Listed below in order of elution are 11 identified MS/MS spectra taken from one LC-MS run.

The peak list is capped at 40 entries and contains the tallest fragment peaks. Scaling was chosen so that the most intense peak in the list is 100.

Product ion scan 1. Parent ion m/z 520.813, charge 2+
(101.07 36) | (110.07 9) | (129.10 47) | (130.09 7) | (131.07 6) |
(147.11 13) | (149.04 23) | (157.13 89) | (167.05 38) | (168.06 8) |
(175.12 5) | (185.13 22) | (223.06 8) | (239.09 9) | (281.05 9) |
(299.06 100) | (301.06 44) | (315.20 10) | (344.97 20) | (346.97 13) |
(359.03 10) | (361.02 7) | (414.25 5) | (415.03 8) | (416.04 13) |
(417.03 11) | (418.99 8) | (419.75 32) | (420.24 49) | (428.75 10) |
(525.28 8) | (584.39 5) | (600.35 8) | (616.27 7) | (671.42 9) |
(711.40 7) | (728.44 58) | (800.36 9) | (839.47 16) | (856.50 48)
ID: AIQGSLRPAK, firm
Modified residues: none; Matched intensity: 54%; Bond coverage: 6 of 9; Stretches of unproven order: A1-I2, L6-R7, P8-A9
Assignments:
(101.07 36) (immonium Q) | (110.07 9) (unknown) | (129.10 47) (y1-H2O) | (130.09 7) (y1-NH3) | (131.07 6) (unknown) |
(147.11 13) (y1) | (149.04 23) (unknown) | (157.13 89) (a2) | (167.05 38) (unknown) | (168.06 8) (unknown) |
(175.12 5) (unknown) | (185.13 22) (b2) | (223.06 8) (unknown) | (239.09 9) (unknown) | (281.05 9) (unknown) |
(299.06 100) (unknown) | (301.06 44) (unknown) | (315.20 10) (y3) | (344.97 20) (unknown) | (346.97 13) (unknown) |
(359.03 10) (unknown) | (361.02 7) (unknown) | (414.25 5) (internal-GSLR) | (415.03 8) (unknown) | (416.04 13) (unknown) |
(417.03 11) (unknown) | (418.99 8) (unknown) | (419.75 32) (y8-H2O^2) | (420.24 49) (y8-NH3^2) | (428.75 10) (y8^2) |
(525.28 8) (unknown) | (584.39 5) (y5) | (600.35 8) (unknown) | (616.27 7) (unknown) | (671.42 9) (y6) |
(711.40 7) (unknown) | (728.44 58) (y7) | (800.36 9) (unknown) | (839.47 16) (y8-NH3) | (856.50 48) (y8)

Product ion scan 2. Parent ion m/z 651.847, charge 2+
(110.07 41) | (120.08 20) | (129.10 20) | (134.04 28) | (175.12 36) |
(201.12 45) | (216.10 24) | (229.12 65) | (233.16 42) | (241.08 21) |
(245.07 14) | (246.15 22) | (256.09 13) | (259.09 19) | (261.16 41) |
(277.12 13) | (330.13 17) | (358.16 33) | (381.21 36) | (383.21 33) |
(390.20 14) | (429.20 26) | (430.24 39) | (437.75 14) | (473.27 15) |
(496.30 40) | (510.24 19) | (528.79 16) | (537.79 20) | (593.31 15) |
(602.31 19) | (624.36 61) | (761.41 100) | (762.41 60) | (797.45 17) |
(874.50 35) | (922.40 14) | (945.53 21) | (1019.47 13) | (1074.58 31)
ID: VEEALHQLHAR, firm
Modified residues: none; Matched intensity: 67%; Bond coverage: 10 of 10; Stretches of unproven order: none
Assignments:
(110.07 41) (immonium H) | (120.08 20) (unknown) | (129.10 20) (unknown) | (134.04 28) (unknown) | (175.12 36) (y1) |
(201.12 45) (a2) | (216.10 24) (unknown) | (229.12 65) (b2) | (233.16 42) (unknown) | (241.08 21) (internal-EE-H2O) |
(245.07 14) (unknown) | (246.15 22) (y2) | (256.09 13) (unknown) | (259.09 19) (internal-EE) | (261.16 41) (unknown) |
(277.12 13) (unknown) | (330.13 17) (internal-EEA) | (358.16 33) (b3) | (381.21 36) (y6^2) | (383.21 33) (y3) |
(390.20 14) (unknown) | (429.20 26) (b4) | (430.24 39) (unknown) | (437.75 14) (y7^2) | (473.27 15) (y8^2) |
(496.30 40) (y4) | (510.24 19) (unknown) | (528.79 16) (y9-H2O^2) | (537.79 20) (y9^2) | (593.31 15) (y10-H2O^2) |
(602.31 19) (y10^2) | (624.36 61) (y5) | (761.41 100) (y6) | (762.41 60) (unknown) | (797.45 17) (unknown) |
(874.50 35) (y7) | (922.40 14) (unknown) | (945.53 21) (y8) | (1019.47 13) (unknown) | (1074.58 31) (y9)

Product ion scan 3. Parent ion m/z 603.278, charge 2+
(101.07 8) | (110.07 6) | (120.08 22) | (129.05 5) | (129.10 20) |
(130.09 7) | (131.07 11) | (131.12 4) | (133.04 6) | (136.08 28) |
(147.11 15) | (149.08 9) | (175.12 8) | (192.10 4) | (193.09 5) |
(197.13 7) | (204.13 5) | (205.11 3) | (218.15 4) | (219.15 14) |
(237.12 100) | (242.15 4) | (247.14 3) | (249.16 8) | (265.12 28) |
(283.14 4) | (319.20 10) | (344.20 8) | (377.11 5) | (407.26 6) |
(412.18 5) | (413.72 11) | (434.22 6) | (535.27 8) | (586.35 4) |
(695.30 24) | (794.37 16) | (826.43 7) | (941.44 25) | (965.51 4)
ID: TYFVC[Carbamidomethyl]TDTAK, firm
Modified residues: carbamidomethylation on C5; Matched intensity: 72%; Bond coverage: 8 of 9; Stretches of unproven order: T1-Y2
Assignments:
(101.07 8) (unknown) | (110.07 6) (unknown) | (120.08 22) (immonium F) | (129.05 5) (unknown) | (129.10 20) (y1-H2O) |
(130.09 7) (y1-NH3) | (131.07 11) (unknown) | (131.12 4) (unknown) | (133.04 6) (immonium C(cam)) | (136.08 28) (immonium Y) |
(147.11 15) (y1) | (149.08 9) (unknown) | (175.12 8) (unknown) | (192.10 4) (unknown) | (193.09 5) (unknown) |
(197.13 7) (unknown) | (204.13 5) (unknown) | (205.11 3) (unknown) | (218.15 4) (y2) | (219.15 14) (internal-FV-CO) |
(237.12 100) (a2) | (242.15 4) (unknown) | (247.14 3) (internal-FV) | (249.16 8) (unknown) | (265.12 28) (b2) |
(283.14 4) (unknown) | (319.20 10) (y3) | (344.20 8) (unknown) | (377.11 5) (internal-C[Carbamidomethyl]TD) | (407.26 6) (unknown) |
(412.18 5) (b3) | (413.72 11) (unknown) | (434.22 6) (y4) | (535.27 8) (y5) | (586.35 4) (unknown) |
(695.30 24) (y6) | (794.37 16) (y7) | (826.43 7) (unknown) | (941.44 25) (y8) | (965.51 4) (unknown)

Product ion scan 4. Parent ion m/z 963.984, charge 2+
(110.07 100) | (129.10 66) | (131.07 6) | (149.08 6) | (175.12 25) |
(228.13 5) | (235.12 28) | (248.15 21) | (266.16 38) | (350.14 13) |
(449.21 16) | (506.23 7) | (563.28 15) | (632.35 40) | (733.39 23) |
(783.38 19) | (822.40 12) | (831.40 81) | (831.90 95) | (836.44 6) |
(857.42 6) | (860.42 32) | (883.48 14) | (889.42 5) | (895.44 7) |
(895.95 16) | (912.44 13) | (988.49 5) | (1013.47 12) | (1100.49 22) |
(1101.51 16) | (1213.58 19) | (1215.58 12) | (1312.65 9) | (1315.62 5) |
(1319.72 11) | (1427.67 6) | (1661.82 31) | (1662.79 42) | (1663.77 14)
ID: HKPHDVISHEDGTLWR, firm
Modified residues: none; Matched intensity: 63%; Bond coverage: 9 of 15; Stretches of unproven order: P3-H4, H9-D11, G12-W15
Assignments:
(110.07 100) (immonium H) | (129.10 66) (unknown) | (131.07 6) (unknown) | (149.08 6) (unknown) | (175.12 25) (y1) |
(228.13 5) (unknown) | (235.12 28) (internal-PH) | (248.15 21) (b2-H2O) | (266.16 38) (b2) | (350.14 13) (internal-PHD) |
(449.21 16) (internal-PHDV) | (506.23 7) (unknown) | (563.28 15) (unknown) | (632.35 40) (y5) | (733.39 23) (unknown) |
(783.38 19) (unknown) | (822.40 12) (y14-H2O^2) | (831.40 81) (y14^2) | (831.90 95) (y14^2 M+1) | (836.44 6) (unknown) |
(857.42 6) (unknown) | (860.42 32) (unknown) | (883.48 14) (unknown) | (889.42 5) (unknown) | (895.44 7) (y15^2) |
(895.95 16) (unknown) | (912.44 13) (unknown) | (988.49 5) (unknown) | (1013.47 12) (y8) | (1100.49 22) (y9) |
(1101.51 16) (unknown) | (1213.58 19) (y10) | (1215.58 12) (unknown) | (1312.65 9) (y11) | (1315.62 5) (unknown) |
(1319.72 11) (unknown) | (1427.67 6) (y12) | (1661.82 31) (y14) | (1662.79 42) (unknown) | (1663.77 14) (unknown)

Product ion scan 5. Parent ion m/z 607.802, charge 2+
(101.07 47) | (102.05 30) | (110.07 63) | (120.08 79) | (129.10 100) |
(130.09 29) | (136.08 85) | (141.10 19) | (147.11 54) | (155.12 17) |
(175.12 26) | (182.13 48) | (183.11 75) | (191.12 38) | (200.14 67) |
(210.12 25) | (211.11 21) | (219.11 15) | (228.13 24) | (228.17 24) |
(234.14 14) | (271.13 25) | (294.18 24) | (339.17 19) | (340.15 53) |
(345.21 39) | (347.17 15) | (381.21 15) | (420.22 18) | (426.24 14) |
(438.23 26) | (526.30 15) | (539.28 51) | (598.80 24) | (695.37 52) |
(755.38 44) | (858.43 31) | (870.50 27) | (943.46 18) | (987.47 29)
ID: QVEYGVTGSFK, firm
Modified residues: none; Matched intensity: 63%; Bond coverage: 8 of 10; Stretches of unproven order: Q1-V2, G5-V6
Assignments:
(101.07 47) (a1) | (102.05 30) (immonium E) | (110.07 63) (unknown) | (120.08 79) (immonium F) | (129.10 100) (y1-H2O) |
(130.09 29) (y1-NH3) | (136.08 85) (immonium Y) | (141.10 19) (unknown) | (147.11 54) (y1) | (155.12 17) (unknown) |
(175.12 26) (unknown) | (182.13 48) (unknown) | (183.11 75) (unknown) | (191.12 38) (unknown) | (200.14 67) (a2) |
(210.12 25) (b2-H2O) | (211.11 21) (b2-NH3) | (219.11 15) (unknown) | (228.13 24) (b2) | (228.17 24) (unknown) |
(234.14 14) (unknown) | (271.13 25) (unknown) | (294.18 24) (y2) | (339.17 19) (b3-H2O) | (340.15 53) (b3-NH3) |
(345.21 39) (unknown) | (347.17 15) (unknown) | (381.21 15) (y3) | (420.22 18) (y4-H2O) | (426.24 14) (unknown) |
(438.23 26) (y4) | (526.30 15) (unknown) | (539.28 51) (y5) | (598.80 24) (prec-H2O^2) | (695.37 52) (y7) |
(755.38 44) (unknown) | (858.43 31) (y8) | (870.50 27) (unknown) | (943.46 18) (unknown) | (987.47 29) (y9)

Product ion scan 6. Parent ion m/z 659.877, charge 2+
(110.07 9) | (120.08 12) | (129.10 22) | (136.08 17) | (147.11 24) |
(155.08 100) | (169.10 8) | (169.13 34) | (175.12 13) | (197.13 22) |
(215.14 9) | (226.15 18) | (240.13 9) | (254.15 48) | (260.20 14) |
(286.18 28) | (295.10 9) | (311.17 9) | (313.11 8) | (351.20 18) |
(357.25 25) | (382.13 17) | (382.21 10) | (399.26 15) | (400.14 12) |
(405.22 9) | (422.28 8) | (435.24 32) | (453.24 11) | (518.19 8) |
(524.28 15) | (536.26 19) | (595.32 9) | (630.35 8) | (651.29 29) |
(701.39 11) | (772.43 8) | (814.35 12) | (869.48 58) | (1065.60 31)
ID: PGVPVPAAAAAAAQK, firm
Modified residues: none; Matched intensity: 62%; Bond coverage: 8 of 14; Stretches of unproven order: P1-G2, A9-Q14
Assignments:
(110.07 9) (unknown) | (120.08 12) (unknown) | (129.10 22) (y1-H2O) | (136.08 17) (unknown) | (147.11 24) (y1) |
(155.08 100) (b2) | (169.10 8) (internal-PA) | (169.13 34) (internal-VP-CO) | (175.12 13) (unknown) | (197.13 22) (internal-VP) |
(215.14 9) (unknown) | (226.15 18) (a3) | (240.13 9) (internal-PAA) | (254.15 48) (b3) | (260.20 14) (unknown) |
(286.18 28) (unknown) | (295.10 9) (unknown) | (311.17 9) (internal-PAAA) | (313.11 8) (unknown) | (351.20 18) (b4) |
(357.25 25) (unknown) | (382.13 17) (unknown) | (382.21 10) (internal-PAAAA) | (399.26 15) (unknown) | (400.14 12) (unknown) |
(405.22 9) (unknown) | (422.28 8) (unknown) | (435.24 32) (y10^2) | (453.24 11) (internal-PAAAAA) | (518.19 8) (unknown) |
(524.28 15) (unknown) | (536.26 19) (unknown) | (595.32 9) (unknown) | (630.35 8) (y7) | (651.29 29) (unknown) |
(701.39 11) (y8) | (772.43 8) (y9) | (814.35 12) (unknown) | (869.48 58) (y10) | (1065.60 31) (y12)

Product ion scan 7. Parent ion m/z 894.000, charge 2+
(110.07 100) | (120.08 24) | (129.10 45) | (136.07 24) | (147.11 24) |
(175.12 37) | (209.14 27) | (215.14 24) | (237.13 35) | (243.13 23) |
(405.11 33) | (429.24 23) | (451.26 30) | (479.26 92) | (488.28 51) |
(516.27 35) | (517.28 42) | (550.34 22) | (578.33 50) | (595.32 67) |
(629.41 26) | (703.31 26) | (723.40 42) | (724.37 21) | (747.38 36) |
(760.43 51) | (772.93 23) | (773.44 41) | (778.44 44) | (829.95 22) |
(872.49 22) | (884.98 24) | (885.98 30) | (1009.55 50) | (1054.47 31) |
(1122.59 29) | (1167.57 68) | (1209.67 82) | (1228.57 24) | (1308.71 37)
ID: LEVHVSLHQDLVNRK, firm
Modified residues: none; Matched intensity: 59%; Bond coverage: 8 of 14; Stretches of unproven order: L1-E2, S6-L7, Q9-D10, L11-R14
Assignments:
(110.07 100) (immonium H) | (120.08 24) (unknown) | (129.10 45) (y1-H2O) | (136.07 24) (unknown) | (147.11 24) (y1) |
(175.12 37) (unknown) | (209.14 27) (internal-VH-CO) | (215.14 24) (a2) | (237.13 35) (internal-VH) | (243.13 23) (b2) |
(405.11 33) (unknown) | (429.24 23) (unknown) | (451.26 30) (a4) | (479.26 92) (b4) | (488.28 51) (unknown) |
(516.27 35) (unknown) | (517.28 42) (unknown) | (550.34 22) (a5) | (578.33 50) (b5) | (595.32 67) (unknown) |
(629.41 26) (y5) | (703.31 26) (unknown) | (723.40 42) (y12^2) | (724.37 21) (unknown) | (747.38 36) (unknown) |
(760.43 51) (b7-H2O) | (772.93 23) (y13^2) | (773.44 41) (y13^2 M+1) | (778.44 44) (b7) | (829.95 22) (unknown) |
(872.49 22) (y7) | (884.98 24) (prec-H2O^2) | (885.98 30) (unknown) | (1009.55 50) (y8) | (1054.47 31) (unknown) |
(1122.59 29) (unknown) | (1167.57 68) (unknown) | (1209.67 82) (y10) | (1228.57 24) (unknown) | (1308.71 37) (y11)

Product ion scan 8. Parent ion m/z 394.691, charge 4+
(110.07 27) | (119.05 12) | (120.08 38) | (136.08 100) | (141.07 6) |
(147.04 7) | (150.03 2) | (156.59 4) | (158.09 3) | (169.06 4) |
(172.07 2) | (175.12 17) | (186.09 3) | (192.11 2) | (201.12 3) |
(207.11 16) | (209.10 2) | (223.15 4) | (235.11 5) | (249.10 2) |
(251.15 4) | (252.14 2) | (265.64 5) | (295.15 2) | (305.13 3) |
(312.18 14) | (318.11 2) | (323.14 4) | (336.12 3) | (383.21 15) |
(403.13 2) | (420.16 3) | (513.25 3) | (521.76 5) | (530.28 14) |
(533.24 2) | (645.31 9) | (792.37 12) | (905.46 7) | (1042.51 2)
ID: YANGQHLFDFAHR, firm
Modified residues: none; Matched intensity: 85%; Bond coverage: 9 of 12; Stretches of unproven order: Y1-A2, N3-Q5
Assignments:
(110.07 27) (immonium H) | (119.05 12) (unknown) | (120.08 38) (immonium F) | (136.08 100) (immonium Y) | (141.07 6) (unknown) |
(147.04 7) (unknown) | (150.03 2) (unknown) | (156.59 4) (y2^2) | (158.09 3) (y1-NH3) | (169.06 4) (unknown) |
(172.07 2) (internal-NG) | (175.12 17) (y1) | (186.09 3) (internal-AN) | (192.11 2) (y3^2) | (201.12 3) (unknown) |
(207.11 16) (a2) | (209.10 2) (internal-AH) | (223.15 4) (internal-HL-CO) | (235.11 5) (b2) | (249.10 2) (unknown) |
(251.15 4) (internal-HL) | (252.14 2) (unknown) | (265.64 5) (y4^2) | (295.15 2) (y2-NH3) | (305.13 3) (unknown) |
(312.18 14) (y2) | (318.11 2) (unknown) | (323.14 4) (internal-GQH) | (336.12 3) (unknown) | (383.21 15) (y3) |
(403.13 2) (unknown) | (420.16 3) (unknown) | (513.25 3) (unknown) | (521.76 5) (y8^2) | (530.28 14) (y4) |
(533.24 2) (unknown) | (645.31 9) (y5) | (792.37 12) (y6) | (905.46 7) (y7) | (1042.51 2) (y8)

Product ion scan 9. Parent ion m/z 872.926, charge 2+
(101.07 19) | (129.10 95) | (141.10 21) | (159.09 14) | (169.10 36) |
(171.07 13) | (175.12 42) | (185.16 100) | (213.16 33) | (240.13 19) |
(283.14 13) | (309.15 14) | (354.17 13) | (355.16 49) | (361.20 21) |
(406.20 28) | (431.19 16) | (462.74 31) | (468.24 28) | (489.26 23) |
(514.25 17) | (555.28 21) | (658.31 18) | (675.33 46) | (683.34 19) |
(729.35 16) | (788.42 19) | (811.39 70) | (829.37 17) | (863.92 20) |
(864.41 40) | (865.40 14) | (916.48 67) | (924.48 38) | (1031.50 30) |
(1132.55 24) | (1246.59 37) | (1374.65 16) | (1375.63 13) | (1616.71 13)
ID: KGNAQNTDGAIWQWR, firm
Modified residues: none; Matched intensity: 44%; Bond coverage: 10 of 14; Stretches of unproven order: K1-A4, G9-A10
Assignments:
(101.07 19) (immonium Q) | (129.10 95) (unknown) | (141.10 21) (unknown) | (159.09 14) (immonium W) | (169.10 36) (b2-NH3) |
(171.07 13) (unknown) | (175.12 42) (y1) | (185.16 100) (unknown) | (213.16 33) (unknown) | (240.13 19) (unknown) |
(283.14 13) (b3-NH3) | (309.15 14) (unknown) | (354.17 13) (b4-NH3) | (355.16 49) (unknown) | (361.20 21) (y2) |
(406.20 28) (unknown) | (431.19 16) (unknown) | (462.74 31) (unknown) | (468.24 28) (unknown) | (489.26 23) (y3) |
(514.25 17) (unknown) | (555.28 21) (unknown) | (658.31 18) (y4-NH3) | (675.33 46) (y4) | (683.34 19) (unknown) |
(729.35 16) (unknown) | (788.42 19) (y5) | (811.39 70) (unknown) | (829.37 17) (b8) | (863.92 20) (prec-H2O^2) |
(864.41 40) (prec-NH3^2) | (865.40 14) (unknown) | (916.48 67) (y7) | (924.48 38) (unknown) | (1031.50 30) (y8) |
(1132.55 24) (y9) | (1246.59 37) (y10) | (1374.65 16) (y11) | (1375.63 13) (unknown) | (1616.71 13) (unknown)

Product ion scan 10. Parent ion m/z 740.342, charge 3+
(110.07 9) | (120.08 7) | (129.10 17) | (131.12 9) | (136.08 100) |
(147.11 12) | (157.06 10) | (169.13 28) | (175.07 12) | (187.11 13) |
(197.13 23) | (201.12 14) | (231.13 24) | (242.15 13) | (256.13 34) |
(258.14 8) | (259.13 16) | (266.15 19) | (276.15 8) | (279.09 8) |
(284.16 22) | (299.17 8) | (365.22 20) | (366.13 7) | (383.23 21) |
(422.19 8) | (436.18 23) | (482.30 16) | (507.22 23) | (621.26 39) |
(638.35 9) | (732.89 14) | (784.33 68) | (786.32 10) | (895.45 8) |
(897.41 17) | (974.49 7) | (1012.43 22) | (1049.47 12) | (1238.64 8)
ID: SSVPVSVVSDSYDIYNAC[Carbamidomethyl]EK, good
Modified residues: carbamidomethylation on C18; Matched intensity: 77%; Bond coverage: 9 of 19; Stretches of unproven order: V3-Y12
Assignments:
(110.07 9) (unknown) | (120.08 7) (unknown) | (129.10 17) (y1-H2O) | (131.12 9) (unknown) | (136.08 100) (immonium Y) |
(147.11 12) (y1) | (157.06 10) (b2-H2O) | (169.13 28) (internal-VP-CO) | (175.07 12) (b2) | (187.11 13) (internal-SV) |
(197.13 23) (internal-VP) | (201.12 14) (unknown) | (231.13 24) (unknown) | (242.15 13) (unknown) | (256.13 34) (b3-H2O) |
(258.14 8) (y2-H2O) | (259.13 16) (y2-NH3) | (266.15 19) (internal-SVP-H2O) | (276.15 8) (y2) | (279.09 8) (internal-YD) |
(284.16 22) (internal-SVP) | (299.17 8) (unknown) | (365.22 20) (unknown) | (366.13 7) (internal-DSY) | (383.23 21) (internal-SVPV) |
(422.19 8) (unknown) | (436.18 23) (y3) | (482.30 16) (internal-PVSVV) | (507.22 23) (y4) | (621.26 39) (y5) |
(638.35 9) (b7-H2O) | (732.89 14) (unknown) | (784.33 68) (y6) | (786.32 10) (unknown) | (895.45 8) (unknown) |
(897.41 17) (y7) | (974.49 7) (unknown) | (1012.43 22) (y8) | (1049.47 12) (unknown) | (1238.64 8) (unknown)

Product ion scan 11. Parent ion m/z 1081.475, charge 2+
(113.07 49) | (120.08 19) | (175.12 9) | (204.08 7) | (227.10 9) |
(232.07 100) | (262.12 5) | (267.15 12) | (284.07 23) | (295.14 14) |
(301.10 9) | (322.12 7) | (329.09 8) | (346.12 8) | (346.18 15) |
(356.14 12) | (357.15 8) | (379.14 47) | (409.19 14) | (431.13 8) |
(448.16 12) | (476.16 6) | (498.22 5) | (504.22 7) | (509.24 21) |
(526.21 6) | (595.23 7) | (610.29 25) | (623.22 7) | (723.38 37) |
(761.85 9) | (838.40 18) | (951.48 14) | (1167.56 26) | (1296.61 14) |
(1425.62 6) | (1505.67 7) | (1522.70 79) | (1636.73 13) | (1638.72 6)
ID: [Carbamyl]-GMFFNPEESELDLTYGNR, firm
Modified residues: carbamylation on the N-terminus; Matched intensity: 77%; Bond coverage: 13 of 17; Stretches of unproven order: G1-M2, P6-E7, S9-E10, G16-N17
Assignments:
(113.07 49) (unknown) | (120.08 19) (immonium F) | (175.12 9) (y1) | (204.08 7) (a2) | (227.10 9) (internal-PE) |
(232.07 100) (b2) | (262.12 5) (internal-FN) | (267.15 12) (internal-FF-CO) | (284.07 23) (unknown) | (295.14 14) (internal-FF) |
(301.10 9) (unknown) | (322.12 7) (unknown) | (329.09 8) (unknown) | (346.12 8) (unknown) | (346.18 15) (y3) |
(356.14 12) (internal-PEE) | (357.15 8) (unknown) | (379.14 47) (b3) | (409.19 14) (internal-FFN) | (431.13 8) (unknown) |
(448.16 12) (unknown) | (476.16 6) (unknown) | (498.22 5) (a4) | (504.22 7) (unknown) | (509.24 21) (y4) |
(526.21 6) (b4) | (595.23 7) (unknown) | (610.29 25) (y5) | (623.22 7) (b5-NH3) | (723.38 37) (y6) |
(761.85 9) (y13^2) | (838.40 18) (y7) | (951.48 14) (y8) | (1167.56 26) (y10) | (1296.61 14) (y11) |
(1425.62 6) (unknown) | (1505.67 7) (y13-NH3) | (1522.70 79) (y13) | (1636.73 13) (y14) | (1638.72 6) (unknown)

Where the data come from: Sample organism: Homo sapiens. Sample conditions: run type: fraction series; strain: MHCC97H; material: cells; health: hepatocellular carcinoma; method: Q Exactive, data-dependent LC-MS/MS. Fragmentation was carried out by HCD.